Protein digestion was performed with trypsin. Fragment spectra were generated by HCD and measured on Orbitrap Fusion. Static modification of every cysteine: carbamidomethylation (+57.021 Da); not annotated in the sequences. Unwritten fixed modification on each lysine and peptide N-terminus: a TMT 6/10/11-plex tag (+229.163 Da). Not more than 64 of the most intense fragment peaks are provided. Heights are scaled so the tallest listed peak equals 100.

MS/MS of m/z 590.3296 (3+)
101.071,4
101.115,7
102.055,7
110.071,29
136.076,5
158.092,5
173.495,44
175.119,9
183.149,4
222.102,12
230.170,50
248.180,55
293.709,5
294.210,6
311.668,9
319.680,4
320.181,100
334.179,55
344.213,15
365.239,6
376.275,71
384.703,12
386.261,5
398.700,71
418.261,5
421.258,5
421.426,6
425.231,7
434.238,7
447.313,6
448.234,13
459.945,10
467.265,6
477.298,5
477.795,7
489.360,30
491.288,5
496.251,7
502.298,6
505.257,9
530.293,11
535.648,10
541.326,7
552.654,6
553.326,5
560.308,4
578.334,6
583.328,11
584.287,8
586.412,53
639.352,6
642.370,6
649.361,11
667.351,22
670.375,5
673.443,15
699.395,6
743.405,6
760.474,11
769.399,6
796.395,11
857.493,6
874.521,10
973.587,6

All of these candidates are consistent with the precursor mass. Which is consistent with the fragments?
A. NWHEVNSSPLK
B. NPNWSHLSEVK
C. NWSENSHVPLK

A, peptide NWHEVNSSPLK. Matched ions (b and y): 16 for A, 2 for B and 6 for C.

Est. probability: 99%
Peaks accounted for: y1 = 376.275, y2 = 489.360, y3 = 586.412, y3^2 = 293.709, y4 = 673.443, y5 = 760.474, y6 = 874.521, y7 = 973.587, b1 = 344.213, b2 = 530.293, b3 = 667.351, b3^2 = 334.179, b4 = 796.395, b4^2 = 398.700, b5^2 = 448.234, b6^2 = 505.257, y6-NH3 = 857.493, b6-H2O^2 = 496.251, a2 = 502.298, a3 = 639.352, E immonium = 102.055, H immonium = 110.071, tag ion = 230.170